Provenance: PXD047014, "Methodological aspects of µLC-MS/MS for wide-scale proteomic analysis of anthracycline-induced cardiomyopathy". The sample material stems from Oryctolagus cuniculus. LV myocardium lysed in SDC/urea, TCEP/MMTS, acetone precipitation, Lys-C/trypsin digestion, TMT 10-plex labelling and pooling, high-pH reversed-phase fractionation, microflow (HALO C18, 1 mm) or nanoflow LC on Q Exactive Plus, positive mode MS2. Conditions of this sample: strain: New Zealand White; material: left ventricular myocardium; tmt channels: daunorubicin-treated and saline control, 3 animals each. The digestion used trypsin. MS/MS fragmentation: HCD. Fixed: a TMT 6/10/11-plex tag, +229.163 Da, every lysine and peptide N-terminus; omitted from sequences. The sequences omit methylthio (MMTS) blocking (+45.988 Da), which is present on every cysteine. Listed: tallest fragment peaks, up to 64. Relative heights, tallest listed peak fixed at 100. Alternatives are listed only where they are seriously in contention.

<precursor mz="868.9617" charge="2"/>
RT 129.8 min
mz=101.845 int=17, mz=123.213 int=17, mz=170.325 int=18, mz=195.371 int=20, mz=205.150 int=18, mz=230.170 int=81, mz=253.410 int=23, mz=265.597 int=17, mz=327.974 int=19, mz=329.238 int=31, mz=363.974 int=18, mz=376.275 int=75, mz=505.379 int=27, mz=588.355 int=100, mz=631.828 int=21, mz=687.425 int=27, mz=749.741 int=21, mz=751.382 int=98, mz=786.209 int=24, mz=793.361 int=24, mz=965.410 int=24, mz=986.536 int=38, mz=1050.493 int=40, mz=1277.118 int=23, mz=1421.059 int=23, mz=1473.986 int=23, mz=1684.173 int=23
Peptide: VGYSDPSDVPDK (fairly confident, 90%)
PTMs: only the fixed ones | Formula: C71[13C]8H123N15[15N]2O26 | Theoretical neutral mass: 1735.9034 Da | Precursor mass error: +3.1 ppm | Explained intensity: 55% | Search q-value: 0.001 | Protein: Titin (Q28733) | Organism: Oryctolagus cuniculus
What each peak is:
230.170	cleaved tag
329.238	b(1)
376.275	y(1)
588.355	y(3)
687.425	y(4)
751.382	b(5)
986.536	y(7)
1050.493	b(8)